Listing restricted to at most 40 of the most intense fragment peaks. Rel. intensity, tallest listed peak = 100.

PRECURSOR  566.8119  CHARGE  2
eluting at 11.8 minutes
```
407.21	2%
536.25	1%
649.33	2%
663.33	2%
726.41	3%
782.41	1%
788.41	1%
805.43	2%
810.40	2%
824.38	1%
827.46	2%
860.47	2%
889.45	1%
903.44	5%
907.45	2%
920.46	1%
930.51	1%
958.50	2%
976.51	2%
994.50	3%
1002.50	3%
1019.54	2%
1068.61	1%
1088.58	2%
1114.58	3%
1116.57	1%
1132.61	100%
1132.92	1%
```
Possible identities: {"LVDRLETMR": "99%"}
Mods: none | Elemental formula: C47H85N15O15S | Error: +2.0 ppm | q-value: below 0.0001 | Taxon: Mus musculus | Measured neutral mass: 1131.609 Da | Order not shown by the fragments: L1-V2
Explained peaks: 407.21 y3; 536.25 y4; 649.33 y5; 805.43 y6; 920.46 y7; 726.41 b6; 827.46 b7; 958.50 b8; 788.41 y6-NH3; 903.44 y7-NH3; 1002.50 y8-NH3; 930.51 a8; 1132.61 prec

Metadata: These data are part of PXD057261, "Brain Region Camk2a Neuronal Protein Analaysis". Species sampled: Mus musculus. Recorded for this sample: extract: BONCAT-labelled protein enrichment (DBCO beads). Protease used: trypsin. The instrument was timsTOF Pro.